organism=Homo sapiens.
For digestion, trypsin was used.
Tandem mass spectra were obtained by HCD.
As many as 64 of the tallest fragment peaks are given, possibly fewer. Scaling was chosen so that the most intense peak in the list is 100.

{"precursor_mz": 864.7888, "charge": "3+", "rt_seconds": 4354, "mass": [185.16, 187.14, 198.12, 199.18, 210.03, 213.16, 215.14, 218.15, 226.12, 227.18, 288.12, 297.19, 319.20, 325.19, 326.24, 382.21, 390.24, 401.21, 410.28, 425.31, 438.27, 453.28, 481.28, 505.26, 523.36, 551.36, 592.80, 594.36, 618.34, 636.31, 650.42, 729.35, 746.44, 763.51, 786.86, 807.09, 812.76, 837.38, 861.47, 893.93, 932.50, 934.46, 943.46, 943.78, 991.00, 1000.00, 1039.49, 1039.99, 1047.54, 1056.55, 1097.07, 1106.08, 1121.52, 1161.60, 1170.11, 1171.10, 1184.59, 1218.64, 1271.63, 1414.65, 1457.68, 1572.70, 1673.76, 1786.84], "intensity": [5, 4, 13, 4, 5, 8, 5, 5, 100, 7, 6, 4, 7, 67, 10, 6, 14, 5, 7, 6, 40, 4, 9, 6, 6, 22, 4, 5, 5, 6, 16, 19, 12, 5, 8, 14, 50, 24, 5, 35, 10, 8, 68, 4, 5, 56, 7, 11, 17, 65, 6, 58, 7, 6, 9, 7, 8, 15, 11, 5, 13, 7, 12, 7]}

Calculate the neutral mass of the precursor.
2591.345 Da, obtained as 3 × (m/z − 1.00728).

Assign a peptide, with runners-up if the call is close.
GVPQVLIVITDGESHDADKLN(deam)ATAK (99%)

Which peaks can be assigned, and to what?
  226.12 internal-PQ
  943.46 y18^2+
  325.19 internal-VPQ
  1056.55 y20^2+
  1106.08 y21^2+
  1000.00 y19^2+
  812.76 y23^3+
  438.27 internal-PQVL
  893.93 y17^2+
  837.38 y16^2+
  551.36 internal-PQVLI
  729.35 y14^2+
  1047.54 y10
  650.42 internal-PQVLIV
  1218.64 y23^2+
  390.24 y4
  1457.68 y14
  198.12 internal-PQ-28
  1673.76 y16
  746.44 y7
  1271.63 y12
  326.24 internal-VLI
  932.50 y9
  481.28 b5
  1170.11 y22^2+
  213.16 internal-VL
  1184.59 y11
  786.86 y15^2+
  934.46 y18-18^2+
  1786.84 y17
  319.20 y3
  227.18 internal-LI
  1572.70 y15
  1161.60 y22-17^2+
  636.31 y12^2+
  288.12 internal-N(deam)AT
  505.26 y5
  382.21 b4
  1097.07 y21-18^2+
  425.31 internal-VLIV
  618.34 y6
  218.15 y2
  861.47 y8
  594.36 b6
  991.00 y19-18^2+
  401.21 internal-LN(deam)AT
  215.14 internal-IT
  185.16 internal-VL-28
  187.14 internal-IT-28
  199.18 internal-LI-28
  592.80 y11^2+
  453.28 a5